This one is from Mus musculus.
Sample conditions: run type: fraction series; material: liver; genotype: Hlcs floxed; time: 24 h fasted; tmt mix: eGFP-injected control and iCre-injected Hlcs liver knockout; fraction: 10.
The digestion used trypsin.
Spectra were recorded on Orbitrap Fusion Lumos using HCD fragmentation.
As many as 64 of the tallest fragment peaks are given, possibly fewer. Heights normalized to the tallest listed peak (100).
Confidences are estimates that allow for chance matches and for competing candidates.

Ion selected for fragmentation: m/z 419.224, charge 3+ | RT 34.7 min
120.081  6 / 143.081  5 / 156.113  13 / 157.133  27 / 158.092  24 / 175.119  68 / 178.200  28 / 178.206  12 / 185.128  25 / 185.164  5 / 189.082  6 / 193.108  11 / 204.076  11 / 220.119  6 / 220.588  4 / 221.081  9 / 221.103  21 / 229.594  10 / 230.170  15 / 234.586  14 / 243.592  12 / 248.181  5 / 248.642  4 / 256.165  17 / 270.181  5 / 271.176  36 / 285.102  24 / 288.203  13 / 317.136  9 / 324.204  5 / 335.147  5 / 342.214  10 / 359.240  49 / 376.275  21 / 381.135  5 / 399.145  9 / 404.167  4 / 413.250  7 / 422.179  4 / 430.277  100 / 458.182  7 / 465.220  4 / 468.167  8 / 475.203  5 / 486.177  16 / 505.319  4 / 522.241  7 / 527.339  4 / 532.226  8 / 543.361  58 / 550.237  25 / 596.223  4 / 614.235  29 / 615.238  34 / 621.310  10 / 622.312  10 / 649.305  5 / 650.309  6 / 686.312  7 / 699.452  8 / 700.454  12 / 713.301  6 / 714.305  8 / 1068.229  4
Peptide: HM[+15.9949]NSAGVLAALR
Probability: 95%
Next best: none found
Modified residues: oxidation on M2; Molecular formula: C52H90N18O16S; Calculated monoisotopic mass: 1254.6503 Da; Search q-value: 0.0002; Protein: 3'(2'),5'-bisphosphate nucleotidase 1 (Bpnt1, Q9Z0S1); Position in protein: 278-289; Neutral mass: 1254.650 Da; Residues whose order the peaks leave open: H1-M2
Ion assignments:
120.081  6 ? / 143.081  5 int. AA / 156.113  13 ? / 157.133  27 int. LA-CO / 158.092  24 y1-NH3 / 175.119  68 y1 / 178.200  28 ? / 178.206  12 ? / 185.128  25 int. LA / 185.164  5 ? / 189.082  6 ? / 193.108  11 ? / 204.076  11 ? / 220.119  6 ? / 220.588  4 ? / 221.081  9 ? / 221.103  21 b2-CH4SO / 229.594  10 ? / 230.170  15 ? / 234.586  14 b4-H2O(2+) / 243.592  12 b4(2+) / 248.181  5 ? / 248.642  4 ? / 256.165  17 int. LAA / 270.181  5 int. GVL / 271.176  36 y2-NH3 / 285.102  24 b2 / 288.203  13 y2 / 317.136  9 ? / 324.204  5 ? / 335.147  5 b3-CH4SO / 342.214  10 y3-NH3 / 359.240  49 y3 / 376.275  21 ? / 381.135  5 b3-H2O / 399.145  9 b3 / 404.167  4 ? / 413.250  7 y4-NH3 / 422.179  4 b4-CH4SO / 430.277  100 y4 / 458.182  7 a4 / 465.220  4 ? / 468.167  8 b4-H2O / 475.203  5 ? / 486.177  16 b4 / 505.319  4 ? / 522.241  7 ? / 527.339  4 ? / 532.226  8 ? / 543.361  58 y5 / 550.237  25 b6-CH4SO / 596.223  4 b6-H2O / 614.235  29 b6 / 615.238  34 ? / 621.310  10 ? / 622.312  10 ? / 649.305  5 b7-CH4SO / 650.309  6 ? / 686.312  7 ? / 699.452  8 y7 / 700.454  12 ? / 713.301  6 b7 / 714.305  8 ? / 1068.229  4 ?